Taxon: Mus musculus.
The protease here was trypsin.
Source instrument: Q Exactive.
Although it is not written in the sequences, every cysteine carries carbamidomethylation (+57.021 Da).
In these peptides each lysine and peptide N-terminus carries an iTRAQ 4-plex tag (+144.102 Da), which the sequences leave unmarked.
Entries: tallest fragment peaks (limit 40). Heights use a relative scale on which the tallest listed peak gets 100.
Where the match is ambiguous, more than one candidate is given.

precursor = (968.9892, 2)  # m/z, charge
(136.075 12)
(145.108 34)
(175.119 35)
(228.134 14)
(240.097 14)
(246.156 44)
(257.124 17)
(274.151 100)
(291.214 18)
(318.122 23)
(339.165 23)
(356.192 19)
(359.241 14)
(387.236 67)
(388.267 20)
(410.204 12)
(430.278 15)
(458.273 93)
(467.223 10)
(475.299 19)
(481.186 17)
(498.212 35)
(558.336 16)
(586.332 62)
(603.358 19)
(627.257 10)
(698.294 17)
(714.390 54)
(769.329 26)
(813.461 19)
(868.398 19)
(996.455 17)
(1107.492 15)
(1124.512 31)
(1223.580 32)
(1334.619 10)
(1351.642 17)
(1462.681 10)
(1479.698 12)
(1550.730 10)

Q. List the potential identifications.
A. ELAQQVQQVAAEYCR
Estimated probability: 0.99

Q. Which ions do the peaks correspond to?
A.
- 274.151: b1
- 458.273: b3
- 387.236: b2
- 586.332: b4
- 714.390: b5
- 246.156: a1
- 175.119: y1
- 498.212: y3
- 145.108: tag ion
- 1223.580: y10
- 1124.512: y9
- 769.329: y6
- 318.122: y2-NH3
- 356.192: internal QQV
- 868.398: y7
- 813.461: b6
- 257.124: internal QQ
- 698.294: y5
- 481.186: y3-NH3
- 1351.642: y11
- 996.455: y8
- 558.336: a4
- 1107.492: y9-NH3
- 430.278: a3
- 359.241: a2
- 228.134: internal QV
- 136.075: imm. Y
- 1479.698: y12
- 1334.619: y11-NH3
- 627.257: y4
- 1462.681: y12-NH3
- 1550.730: y13